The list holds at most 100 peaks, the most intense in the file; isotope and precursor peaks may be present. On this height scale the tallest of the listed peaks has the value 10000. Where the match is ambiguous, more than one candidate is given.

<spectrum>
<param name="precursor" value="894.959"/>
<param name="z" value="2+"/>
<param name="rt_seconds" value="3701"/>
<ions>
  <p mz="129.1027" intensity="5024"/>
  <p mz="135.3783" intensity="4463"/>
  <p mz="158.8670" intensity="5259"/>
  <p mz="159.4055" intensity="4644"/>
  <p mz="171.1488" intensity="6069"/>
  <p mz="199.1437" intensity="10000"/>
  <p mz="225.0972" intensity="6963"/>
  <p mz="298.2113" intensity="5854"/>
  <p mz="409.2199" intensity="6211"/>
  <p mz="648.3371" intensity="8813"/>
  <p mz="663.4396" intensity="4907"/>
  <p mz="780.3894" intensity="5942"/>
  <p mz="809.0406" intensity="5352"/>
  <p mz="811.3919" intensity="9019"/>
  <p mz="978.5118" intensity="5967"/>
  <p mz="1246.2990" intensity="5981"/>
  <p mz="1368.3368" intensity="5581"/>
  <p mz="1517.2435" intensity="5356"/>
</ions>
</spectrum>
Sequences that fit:
1) HSIAEELVVYPQFEK (fairly high)
PTMs: none | Explained intensity: 43% | Bonds covered: 5 of 14 | Species: Aspergillus brasiliensis | Measured neutral mass: 1787.903 Da
Peak identities:
m/z 648.3371: y5
m/z 811.3919: y6
m/z 225.0972: b2
m/z 409.2199: b4
m/z 780.3894: b7
m/z 978.5118: b9
m/z 129.1027: y1-H2O

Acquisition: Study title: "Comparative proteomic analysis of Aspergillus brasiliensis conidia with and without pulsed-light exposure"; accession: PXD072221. Biological source: Aspergillus brasiliensis CBS 101740. Experimental condition: strain: CBS 101740; material: conidia; treatment: pulsed light; dose: 1.24 J/cm2. Digest: trypsin. Spectra from Q Exactive HF.